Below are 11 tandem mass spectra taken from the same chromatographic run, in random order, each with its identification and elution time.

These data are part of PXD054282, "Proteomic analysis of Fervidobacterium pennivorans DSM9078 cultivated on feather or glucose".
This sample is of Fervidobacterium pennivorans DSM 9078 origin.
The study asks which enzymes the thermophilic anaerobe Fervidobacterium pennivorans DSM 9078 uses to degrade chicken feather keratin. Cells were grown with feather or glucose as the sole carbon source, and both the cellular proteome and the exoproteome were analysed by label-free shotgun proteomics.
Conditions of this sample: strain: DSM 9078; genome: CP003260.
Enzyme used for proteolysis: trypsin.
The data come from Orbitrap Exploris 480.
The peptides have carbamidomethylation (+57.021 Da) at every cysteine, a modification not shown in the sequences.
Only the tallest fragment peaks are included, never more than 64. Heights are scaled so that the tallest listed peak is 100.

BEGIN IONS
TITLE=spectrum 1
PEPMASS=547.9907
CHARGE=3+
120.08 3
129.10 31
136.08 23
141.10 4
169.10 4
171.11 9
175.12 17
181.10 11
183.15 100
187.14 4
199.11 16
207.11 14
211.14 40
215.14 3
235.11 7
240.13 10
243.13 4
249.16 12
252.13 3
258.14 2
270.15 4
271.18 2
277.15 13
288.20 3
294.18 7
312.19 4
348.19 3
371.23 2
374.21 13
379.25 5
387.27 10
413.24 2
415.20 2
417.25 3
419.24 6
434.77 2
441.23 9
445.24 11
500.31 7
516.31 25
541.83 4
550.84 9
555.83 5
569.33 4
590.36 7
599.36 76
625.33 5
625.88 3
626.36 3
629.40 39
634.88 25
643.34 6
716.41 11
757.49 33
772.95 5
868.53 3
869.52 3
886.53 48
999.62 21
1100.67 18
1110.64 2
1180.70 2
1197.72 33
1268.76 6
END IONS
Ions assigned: 175.12 -> y(1) +R, 288.20 -> y(2) +L, 387.27 -> y(3) +V, 516.31 -> y(4) +E, 629.40 -> y(5) +I, 757.49 -> y(6) +K, 379.25 -> y(6) 2+, 886.53 -> y(7) +E, 999.62 -> y(8) +I, 500.31 -> y(8) 2+, 1100.67 -> y(9) +T, 550.84 -> y(9) 2+, 1197.72 -> y(10) +P, 599.36 -> y(10) 2+, 1268.76 -> y(11) +A, 634.88 -> y(11) 2+, 716.41 -> y(12) 2+ +Y, 772.95 -> y(13) 2+ +L, 211.14 -> b(2) +PL, 374.21 -> b(3) +Y, 445.24 -> b(4) +A, 643.34 -> b(6) +PT, 271.18 -> y(2)-NH3, 868.53 -> y(7)-H2O, 434.77 -> y(7)-H2O 2+, 541.83 -> y(9)-H2O 2+, 1180.70 -> y(10)-NH3, 590.36 -> y(10)-H2O 2+, 625.88 -> y(11)-H2O 2+, 625.33 -> b(6)-H2O, 183.15 -> a(2), 417.25 -> a(4), 141.10 -> internal AP-CO, 169.10 -> internal AP, 171.11 -> internal PT-CO, 181.10 -> internal PT-H2O, 187.14 -> internal TI-CO, 199.11 -> internal PT, 207.11 -> internal YA-CO, 215.14 -> internal TI, 235.11 -> internal YA, 240.13 -> internal EK-H2O, 243.13 -> internal IE, 249.16 -> internal LY-CO, 252.13 -> internal APT-H2O, 258.14 -> internal EK, 270.15 -> internal APT, 277.15 -> internal LY, 294.18 -> internal PTI-H2O, 312.19 -> internal PTI, 348.19 -> internal LYA, 371.23 -> internal IEK, 441.23 -> internal PTIE, 569.33 -> internal PTIEK, 136.08 -> immonium Y
Rank 1: PLYAPTIEKIEVLR [very high, 99%]
Eluted at 89.2 min

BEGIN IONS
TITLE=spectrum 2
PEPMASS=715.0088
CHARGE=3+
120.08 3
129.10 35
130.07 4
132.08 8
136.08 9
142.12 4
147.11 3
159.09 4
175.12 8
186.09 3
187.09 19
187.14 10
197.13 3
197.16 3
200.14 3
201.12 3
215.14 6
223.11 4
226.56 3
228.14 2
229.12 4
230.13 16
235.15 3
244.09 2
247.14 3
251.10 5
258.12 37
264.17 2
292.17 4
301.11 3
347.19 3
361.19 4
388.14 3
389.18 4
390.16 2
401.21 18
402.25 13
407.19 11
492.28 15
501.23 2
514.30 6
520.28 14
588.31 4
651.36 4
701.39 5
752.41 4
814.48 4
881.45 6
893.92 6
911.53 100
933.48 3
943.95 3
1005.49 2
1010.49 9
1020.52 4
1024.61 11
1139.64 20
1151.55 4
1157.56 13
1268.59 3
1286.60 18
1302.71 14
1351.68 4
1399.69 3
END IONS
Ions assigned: 175.12 -> y(1) +R, 401.21 -> y(3) +PE, 514.30 -> y(4) +L, 651.36 -> y(5) +H, 752.41 -> y(6) +T, 881.45 -> y(7) +E, 1010.49 -> y(8) +E, 1157.56 -> y(9) +F, 1286.60 -> y(10) +E, 1399.69 -> y(11) +I, 893.92 -> y(15) 2+, 258.12 -> b(2) +AW, 1268.59 -> y(10)-H2O, 230.13 -> a(2), 301.11 -> internal GEN, 388.14 -> internal SGEN, 120.08 -> immonium F, 159.09 -> immonium W
Rank 1: AWVSGENIEFEETHLPER [very high, 99%]
Eluted at 66.3 min

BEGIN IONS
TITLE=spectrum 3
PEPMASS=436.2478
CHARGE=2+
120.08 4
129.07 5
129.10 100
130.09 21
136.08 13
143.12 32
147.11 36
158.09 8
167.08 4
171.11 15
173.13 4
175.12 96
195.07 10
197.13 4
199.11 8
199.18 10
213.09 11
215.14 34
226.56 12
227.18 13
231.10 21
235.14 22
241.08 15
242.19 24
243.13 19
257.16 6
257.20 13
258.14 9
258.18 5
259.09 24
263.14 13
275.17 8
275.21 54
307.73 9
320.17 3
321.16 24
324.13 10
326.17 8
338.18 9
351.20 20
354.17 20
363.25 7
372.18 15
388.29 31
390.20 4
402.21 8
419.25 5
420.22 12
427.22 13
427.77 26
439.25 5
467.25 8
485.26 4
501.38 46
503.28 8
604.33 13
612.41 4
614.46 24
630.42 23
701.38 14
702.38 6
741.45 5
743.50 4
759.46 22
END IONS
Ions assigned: 147.11 -> y(1) +K, 275.17 -> y(2) +Q, 390.20 -> y(3) +D, 503.28 -> y(4) +I, 604.33 -> y(5) +T, 701.38 -> y(6) +P, 351.20 -> y(6) 2+, 171.11 -> b(2) +AV, 129.10 -> y(1)-H2O, 130.09 -> y(1)-NH3, 257.16 -> y(2)-H2O, 258.14 -> y(2)-NH3, 143.12 -> a(2)
Rank 1: AVPTIDQK [very high, 99%]
Eluted at 23.9 min

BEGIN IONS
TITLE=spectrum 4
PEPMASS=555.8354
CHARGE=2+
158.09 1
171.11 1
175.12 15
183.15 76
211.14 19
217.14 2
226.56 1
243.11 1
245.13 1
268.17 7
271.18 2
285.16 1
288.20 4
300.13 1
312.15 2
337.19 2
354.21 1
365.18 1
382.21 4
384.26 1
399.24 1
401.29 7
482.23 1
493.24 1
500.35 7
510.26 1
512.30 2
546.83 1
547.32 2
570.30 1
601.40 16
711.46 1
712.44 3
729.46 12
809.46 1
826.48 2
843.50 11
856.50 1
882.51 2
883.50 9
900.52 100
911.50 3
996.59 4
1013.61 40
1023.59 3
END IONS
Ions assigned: 175.12 -> y(1) +R, 288.20 -> y(2) +L, 401.29 -> y(3) +L, 500.35 -> y(4) +V, 601.40 -> y(5) +T, 729.46 -> y(6) +Q, 843.50 -> y(7) +N, 900.52 -> y(8) +G, 1013.61 -> y(9) +L, 211.14 -> b(2) +PL, 268.17 -> b(3) +G, 382.21 -> b(4) +N, 510.26 -> b(5) +Q, 158.09 -> y(1)-NH3, 271.18 -> y(2)-NH3, 384.26 -> y(3)-NH3, 712.44 -> y(6)-NH3, 826.48 -> y(7)-NH3, 882.51 -> y(8)-H2O, 883.50 -> y(8)-NH3, 996.59 -> y(9)-NH3, 365.18 -> b(4)-NH3, 493.24 -> b(5)-NH3, 183.15 -> a(2), 354.21 -> a(4), 546.83 -> precursor-H2O 2+, 547.32 -> precursor-NH3 2+, 171.11 -> internal LG, 243.11 -> internal NQ, 285.16 -> internal LGN, 300.13 -> internal GNQ
Rank 1: PLGNQTVLLR [very high, 99%]
Eluted at 90.7 min

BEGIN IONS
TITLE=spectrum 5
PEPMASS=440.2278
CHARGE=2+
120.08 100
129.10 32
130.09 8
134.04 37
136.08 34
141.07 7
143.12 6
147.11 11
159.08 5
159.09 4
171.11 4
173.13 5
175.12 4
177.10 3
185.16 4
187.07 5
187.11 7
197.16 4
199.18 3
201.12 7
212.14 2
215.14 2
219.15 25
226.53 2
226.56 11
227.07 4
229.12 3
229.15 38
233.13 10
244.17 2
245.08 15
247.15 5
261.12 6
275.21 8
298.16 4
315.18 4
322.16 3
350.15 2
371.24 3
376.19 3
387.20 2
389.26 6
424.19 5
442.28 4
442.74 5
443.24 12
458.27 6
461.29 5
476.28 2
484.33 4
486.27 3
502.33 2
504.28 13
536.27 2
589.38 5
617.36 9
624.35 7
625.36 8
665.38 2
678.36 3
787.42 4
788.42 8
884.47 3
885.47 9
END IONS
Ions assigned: 134.04 -> y(1) +D, 389.26 -> b(3) +KFI, 504.28 -> b(4) +D, 617.36 -> b(5) +I, 245.08 -> y(2)-H2O, 371.24 -> b(3)-H2O, 486.27 -> b(4)-H2O, 589.38 -> a(5), 376.19 -> internal FID, 120.08 -> immonium F
Rank 1: KFIDIED [high, 95%]
Eluted at 52.0 min

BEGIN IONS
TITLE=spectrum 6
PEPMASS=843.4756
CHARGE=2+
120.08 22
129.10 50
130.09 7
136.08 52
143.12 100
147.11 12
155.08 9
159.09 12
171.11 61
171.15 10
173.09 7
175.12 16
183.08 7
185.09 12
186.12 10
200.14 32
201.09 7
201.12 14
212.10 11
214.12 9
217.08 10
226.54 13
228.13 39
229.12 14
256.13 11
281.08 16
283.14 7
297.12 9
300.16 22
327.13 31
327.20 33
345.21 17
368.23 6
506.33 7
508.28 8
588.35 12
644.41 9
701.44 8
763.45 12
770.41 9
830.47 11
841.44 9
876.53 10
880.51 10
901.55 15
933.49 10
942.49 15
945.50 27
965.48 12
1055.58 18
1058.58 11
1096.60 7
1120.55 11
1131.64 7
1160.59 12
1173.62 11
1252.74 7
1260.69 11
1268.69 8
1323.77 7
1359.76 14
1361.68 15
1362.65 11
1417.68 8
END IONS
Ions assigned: 147.11 -> y(1) +K, 506.33 -> y(4) +VIF, 901.55 -> y(8), 1131.64 -> y(10) +ET, 1260.69 -> y(11) +E, 1359.76 -> y(12) +V, 228.13 -> b(2) +NL, 327.20 -> b(3) +V, 129.10 -> y(1)-H2O, 130.09 -> y(1)-NH3, 200.14 -> a(2), 120.08 -> immonium F
Rank 1: NLVVEETPNAIVIFK [very high, 99%]
Eluted at 86.0 min

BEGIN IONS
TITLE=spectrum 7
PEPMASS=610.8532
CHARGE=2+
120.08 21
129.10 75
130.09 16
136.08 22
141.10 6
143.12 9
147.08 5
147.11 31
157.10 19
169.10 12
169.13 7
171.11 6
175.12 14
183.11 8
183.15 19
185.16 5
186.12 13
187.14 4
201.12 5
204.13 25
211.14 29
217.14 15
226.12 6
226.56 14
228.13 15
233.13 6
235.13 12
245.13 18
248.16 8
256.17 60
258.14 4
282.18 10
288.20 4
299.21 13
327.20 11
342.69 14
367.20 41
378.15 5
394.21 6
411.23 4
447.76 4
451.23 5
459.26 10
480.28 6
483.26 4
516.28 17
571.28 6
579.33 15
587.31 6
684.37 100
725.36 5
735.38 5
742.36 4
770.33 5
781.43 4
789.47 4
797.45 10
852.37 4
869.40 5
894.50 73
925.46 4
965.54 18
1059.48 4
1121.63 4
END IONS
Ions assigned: 459.26 -> y(5), 516.28 -> y(6) +G, 587.31 -> y(7) +A, 684.37 -> y(8) +P, 342.69 -> y(8) 2+, 797.45 -> y(9) +L, 894.50 -> y(10) +P, 447.76 -> y(10) 2+, 965.54 -> y(11) +A, 1121.63 -> y(13) +GV, 157.10 -> b(2) +VG, 256.17 -> b(3) +V, 327.20 -> b(4) +A, 129.10 -> a(2), 299.21 -> a(4), 141.10 -> internal AP-CO, 143.12 -> internal VA-CO, 169.10 -> internal AP, 171.11 -> internal VA, 183.15 -> internal PL-CO, 186.12 -> internal GK, 211.14 -> internal PL, 226.12 -> internal PAG, 228.13 -> internal GVA, 282.18 -> internal APL, 394.21 -> internal PAGPA, 451.23 -> internal PAGPAG
Rank 1: VGVAPLPAGPAGKS [very high, 99%]
Eluted at 43.4 min

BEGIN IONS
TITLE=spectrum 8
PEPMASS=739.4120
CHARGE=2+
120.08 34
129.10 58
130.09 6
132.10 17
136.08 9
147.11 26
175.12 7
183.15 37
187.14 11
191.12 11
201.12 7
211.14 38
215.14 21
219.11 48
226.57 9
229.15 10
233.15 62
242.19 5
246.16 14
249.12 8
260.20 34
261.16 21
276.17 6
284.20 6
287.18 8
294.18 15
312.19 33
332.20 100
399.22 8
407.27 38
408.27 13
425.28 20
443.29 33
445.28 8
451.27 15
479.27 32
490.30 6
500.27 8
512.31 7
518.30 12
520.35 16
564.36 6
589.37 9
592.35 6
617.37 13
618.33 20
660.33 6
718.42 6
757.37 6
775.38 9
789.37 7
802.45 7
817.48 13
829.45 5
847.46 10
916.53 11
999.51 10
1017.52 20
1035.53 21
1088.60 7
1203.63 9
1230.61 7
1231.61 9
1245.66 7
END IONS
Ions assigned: 132.10 -> y(1) +L, 233.15 -> y(2) +T, 443.29 -> y(4) +PL, 261.16 -> b(2) +LF, 518.30 -> b(4) +KE, 617.37 -> b(5) +V, 718.42 -> b(6) +T, 847.46 -> b(7) +E, 1035.53 -> b(9) +ST, 1245.66 -> b(11) +PL, 215.14 -> y(2)-H2O, 425.28 -> y(4)-H2O, 829.45 -> b(7)-H2O, 1017.52 -> b(9)-H2O, 490.30 -> a(4), 589.37 -> a(5), 294.18 -> internal TPL-H2O, 312.19 -> internal TPL, 399.22 -> internal STPL, 120.08 -> immonium F
Rank 1: LFKEVTESTPLTL [very high, 99%]
Eluted at 77.3 min

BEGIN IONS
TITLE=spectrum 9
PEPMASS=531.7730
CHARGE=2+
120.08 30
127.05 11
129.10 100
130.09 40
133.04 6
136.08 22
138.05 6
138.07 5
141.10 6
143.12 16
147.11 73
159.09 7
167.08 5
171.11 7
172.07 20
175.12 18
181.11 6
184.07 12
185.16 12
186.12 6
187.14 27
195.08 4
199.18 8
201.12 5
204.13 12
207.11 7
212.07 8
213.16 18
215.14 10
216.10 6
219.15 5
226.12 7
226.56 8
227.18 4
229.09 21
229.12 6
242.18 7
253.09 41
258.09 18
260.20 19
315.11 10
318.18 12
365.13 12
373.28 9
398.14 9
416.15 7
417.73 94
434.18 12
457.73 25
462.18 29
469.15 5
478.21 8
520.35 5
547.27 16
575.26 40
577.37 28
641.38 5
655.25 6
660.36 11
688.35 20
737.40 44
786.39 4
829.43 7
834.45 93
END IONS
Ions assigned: 147.11 -> y(1) +K, 260.20 -> y(2) +I, 373.28 -> y(3) +L, 520.35 -> y(4) +F, 577.37 -> y(5) +G, 737.40 -> y(6) +C, 834.45 -> y(7) +P, 417.73 -> y(7) 2+, 229.09 -> b(3) +GGN, 129.10 -> y(1)-H2O, 130.09 -> y(1)-NH3, 242.18 -> y(2)-H2O, 212.07 -> b(3)-NH3, 469.15 -> b(5)-NH3, 172.07 -> internal GN, 199.18 -> internal LI-CO, 227.18 -> internal LI, 258.09 -> internal PC, 315.11 -> internal PCG, 318.18 -> internal GFL, 365.13 -> internal CGF, 462.18 -> internal PCGF, 478.21 -> internal CGFL, 575.26 -> internal PCGFL, 688.35 -> internal PCGFLI, 120.08 -> immonium F, 133.04 -> immonium C(cam)
Rank 1: GGNPCGFLIK [very high, 99%]
Eluted at 51.0 min

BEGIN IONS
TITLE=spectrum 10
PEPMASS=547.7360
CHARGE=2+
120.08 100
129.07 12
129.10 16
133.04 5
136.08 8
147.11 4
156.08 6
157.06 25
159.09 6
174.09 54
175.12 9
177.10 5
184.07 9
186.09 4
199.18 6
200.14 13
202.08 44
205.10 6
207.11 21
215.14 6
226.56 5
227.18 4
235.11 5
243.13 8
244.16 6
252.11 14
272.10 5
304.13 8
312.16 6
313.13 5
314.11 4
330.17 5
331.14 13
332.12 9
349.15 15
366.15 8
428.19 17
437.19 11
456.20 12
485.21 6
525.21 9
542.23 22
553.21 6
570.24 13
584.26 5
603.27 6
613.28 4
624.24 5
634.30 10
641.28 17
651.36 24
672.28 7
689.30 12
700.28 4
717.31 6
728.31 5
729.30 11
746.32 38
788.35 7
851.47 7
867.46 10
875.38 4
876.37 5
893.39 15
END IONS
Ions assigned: 428.19 -> y(4), 485.21 -> y(5) +G, 542.23 -> y(6) +G, 689.30 -> y(7) +F, 746.32 -> y(8) +G, 893.39 -> y(9) +F, 202.08 -> b(2) +NS, 349.15 -> b(3) +F, 525.21 -> y(6)-NH3, 672.28 -> y(7)-NH3, 728.31 -> y(8)-H2O, 729.30 -> y(8)-NH3, 875.38 -> y(9)-H2O, 876.37 -> y(9)-NH3, 184.07 -> b(2)-H2O, 331.14 -> b(3)-H2O, 332.12 -> b(3)-NH3, 174.09 -> a(2), 177.10 -> internal FG-CO, 186.09 -> internal NA, 205.10 -> internal FG, 207.11 -> internal SF-CO, 235.11 -> internal SF, 252.11 -> internal HN, 366.15 -> internal GGHN, 120.08 -> immonium F
Rank 1: NSFGFGGHNAS [very high, 99%]
Eluted at 34.6 min

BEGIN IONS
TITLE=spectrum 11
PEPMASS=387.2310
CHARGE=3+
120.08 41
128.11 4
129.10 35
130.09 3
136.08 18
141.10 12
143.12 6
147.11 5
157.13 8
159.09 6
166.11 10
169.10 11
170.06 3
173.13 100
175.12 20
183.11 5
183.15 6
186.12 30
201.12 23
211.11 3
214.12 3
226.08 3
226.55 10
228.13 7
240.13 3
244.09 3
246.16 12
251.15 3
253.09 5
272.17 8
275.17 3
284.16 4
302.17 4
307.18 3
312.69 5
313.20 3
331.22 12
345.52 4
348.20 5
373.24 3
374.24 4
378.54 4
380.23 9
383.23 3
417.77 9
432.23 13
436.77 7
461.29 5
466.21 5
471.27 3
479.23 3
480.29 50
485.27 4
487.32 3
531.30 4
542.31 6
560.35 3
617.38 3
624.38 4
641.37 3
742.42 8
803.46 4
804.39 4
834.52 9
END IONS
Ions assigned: 175.12 -> y(1) +R, 331.22 -> y(2) +R, 166.11 -> y(2) 2+, 380.23 -> y(6) 2+, 436.77 -> y(7) 2+ +L, 480.29 -> y(8) 2+ +S, 201.12 -> b(2) +SL, 542.31 -> y(4)-NH3, 641.37 -> y(5)-NH3, 742.42 -> y(6)-NH3, 183.11 -> b(2)-H2O, 383.23 -> b(4)-H2O, 173.13 -> a(2), 284.16 -> internal SLT-H2O, 302.17 -> internal SLT
Rank 1: SLSLTVLDRR [very high, 99%]
Eluted at 51.2 min